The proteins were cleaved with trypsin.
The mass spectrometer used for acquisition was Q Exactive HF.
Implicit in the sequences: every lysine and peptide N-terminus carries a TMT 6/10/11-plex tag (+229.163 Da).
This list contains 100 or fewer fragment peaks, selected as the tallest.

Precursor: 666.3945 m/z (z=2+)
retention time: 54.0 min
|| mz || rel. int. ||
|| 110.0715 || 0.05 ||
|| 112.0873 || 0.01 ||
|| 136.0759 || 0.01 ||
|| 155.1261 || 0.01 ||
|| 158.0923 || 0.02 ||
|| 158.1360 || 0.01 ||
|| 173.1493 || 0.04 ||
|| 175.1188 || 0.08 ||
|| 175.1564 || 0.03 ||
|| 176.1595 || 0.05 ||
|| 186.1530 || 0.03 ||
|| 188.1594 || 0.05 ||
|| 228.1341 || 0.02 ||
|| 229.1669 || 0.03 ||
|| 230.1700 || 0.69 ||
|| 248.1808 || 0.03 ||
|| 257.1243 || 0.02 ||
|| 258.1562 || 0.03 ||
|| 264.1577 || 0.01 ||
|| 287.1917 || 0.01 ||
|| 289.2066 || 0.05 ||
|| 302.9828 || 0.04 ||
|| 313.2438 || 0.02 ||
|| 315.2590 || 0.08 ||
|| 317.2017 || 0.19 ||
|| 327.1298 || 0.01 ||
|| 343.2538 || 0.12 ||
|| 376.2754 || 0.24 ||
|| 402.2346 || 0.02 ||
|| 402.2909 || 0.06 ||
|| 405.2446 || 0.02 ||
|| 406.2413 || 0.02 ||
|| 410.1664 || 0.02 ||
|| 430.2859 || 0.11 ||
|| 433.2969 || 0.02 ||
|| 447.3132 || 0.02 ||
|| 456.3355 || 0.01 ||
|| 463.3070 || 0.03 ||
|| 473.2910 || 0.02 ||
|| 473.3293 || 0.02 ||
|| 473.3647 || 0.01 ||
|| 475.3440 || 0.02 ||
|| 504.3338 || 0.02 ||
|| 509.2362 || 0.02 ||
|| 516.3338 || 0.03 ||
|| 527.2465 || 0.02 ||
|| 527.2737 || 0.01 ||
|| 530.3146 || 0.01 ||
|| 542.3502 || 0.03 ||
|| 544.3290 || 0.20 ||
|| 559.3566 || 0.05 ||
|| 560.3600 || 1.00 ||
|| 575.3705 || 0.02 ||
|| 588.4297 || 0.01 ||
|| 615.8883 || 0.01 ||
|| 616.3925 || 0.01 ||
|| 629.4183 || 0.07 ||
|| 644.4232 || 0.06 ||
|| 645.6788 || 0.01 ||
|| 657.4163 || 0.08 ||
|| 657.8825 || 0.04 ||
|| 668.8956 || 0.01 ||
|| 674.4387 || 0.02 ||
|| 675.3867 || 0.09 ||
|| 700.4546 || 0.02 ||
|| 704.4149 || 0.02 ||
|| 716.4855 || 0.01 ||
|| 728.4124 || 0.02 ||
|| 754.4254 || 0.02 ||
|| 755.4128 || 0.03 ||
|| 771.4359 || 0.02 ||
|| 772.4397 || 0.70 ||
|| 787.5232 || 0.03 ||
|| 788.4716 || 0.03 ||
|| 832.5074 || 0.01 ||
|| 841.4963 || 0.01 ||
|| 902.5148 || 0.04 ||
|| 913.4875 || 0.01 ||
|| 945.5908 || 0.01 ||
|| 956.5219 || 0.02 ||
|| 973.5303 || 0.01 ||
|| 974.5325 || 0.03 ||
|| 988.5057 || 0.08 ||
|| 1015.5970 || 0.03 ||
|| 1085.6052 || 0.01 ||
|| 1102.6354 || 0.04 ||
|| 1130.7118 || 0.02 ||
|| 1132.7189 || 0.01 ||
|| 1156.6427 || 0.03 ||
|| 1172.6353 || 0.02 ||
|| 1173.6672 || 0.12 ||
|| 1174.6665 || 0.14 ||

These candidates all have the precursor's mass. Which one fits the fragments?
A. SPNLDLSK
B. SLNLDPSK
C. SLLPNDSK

SLNLDPSK, option B. The b and y ions that match come to 5 for A, 13 for B and 7 for C.

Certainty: confident
Identified fragments: 228.13 [int LN]; 230.17 [whole tag]; 289.21 [a1]; 317.20 [b1]; 376.28 [y1]; 402.29 [a2]; 430.29 [b2]; 463.31 [y2]; 516.33 [a3]; 542.35 [y3-H2O]; 544.33 [b3]; 560.36 [y3]; 629.42 [a4]; 657.42 [b4]; 657.88 [precursor-NH3 2+]; 675.39 [y4]; 754.43 [b5-H2O]; 755.41 [b5-NH3]; 772.44 [b5]; 788.47 [y5]; 902.51 [y6]; 956.52 [b7]; 1015.60 [y7]
Looks chimeric with: LPSSNLVTDR/2 at m/z 665.87, with 175.12 [y1]; 728.41 [b5]; 841.50 [b6]; 988.51 [y9]; 1156.64 [b9]